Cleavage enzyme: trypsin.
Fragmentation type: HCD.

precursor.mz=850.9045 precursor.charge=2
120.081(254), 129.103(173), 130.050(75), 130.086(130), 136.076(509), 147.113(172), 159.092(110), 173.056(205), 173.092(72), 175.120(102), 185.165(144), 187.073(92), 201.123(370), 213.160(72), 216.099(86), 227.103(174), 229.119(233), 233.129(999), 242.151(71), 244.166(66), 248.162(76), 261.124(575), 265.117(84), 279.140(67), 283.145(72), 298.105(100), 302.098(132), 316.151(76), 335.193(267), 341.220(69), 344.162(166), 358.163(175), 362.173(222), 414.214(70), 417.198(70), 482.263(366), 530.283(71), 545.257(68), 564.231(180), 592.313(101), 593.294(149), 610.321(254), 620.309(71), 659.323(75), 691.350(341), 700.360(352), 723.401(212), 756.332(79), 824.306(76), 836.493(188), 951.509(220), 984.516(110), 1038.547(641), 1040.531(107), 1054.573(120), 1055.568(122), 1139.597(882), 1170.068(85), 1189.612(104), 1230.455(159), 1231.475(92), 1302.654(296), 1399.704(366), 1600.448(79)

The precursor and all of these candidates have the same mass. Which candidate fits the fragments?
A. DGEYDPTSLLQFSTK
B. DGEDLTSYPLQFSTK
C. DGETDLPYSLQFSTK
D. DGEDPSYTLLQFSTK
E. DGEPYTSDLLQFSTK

The answer is E. b and y ions with a match: 11 for A, 10 for B, 11 for C, 11 for D and 15 for E.

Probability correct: 0.99
Peak labels: 233.129 -> internal PY-CO, 1139.597 -> y10, 1038.547 -> y9, 261.124 -> internal PY, 136.076 -> imm. Y, 201.123 -> internal DL-CO, 482.263 -> y4, 1399.704 -> y12, 700.360 -> y12 2+, 691.350 -> y12-H2O 2+, 1302.654 -> y11, 335.193 -> y3, 610.321 -> y5, 120.081 -> imm. F, 229.119 -> internal DL, 362.173 -> internal PYT, 951.509 -> y8, 723.401 -> y6, 173.056 -> b2, 836.493 -> y7, 564.231 -> internal PYTSD, 227.103 -> internal EP, 129.103 -> y1-H2O, 147.113 -> y1, 344.162 -> internal PYT-H2O, 593.294 -> y5-NH3, 302.098 -> b3, 130.086 -> y1-NH3, 592.313 -> y5-H2O, 187.073 -> internal GE, 265.117 -> internal YT, 248.162 -> y2, 316.151 -> internal SDL, 242.151 -> internal LQ, 417.198 -> internal TSDL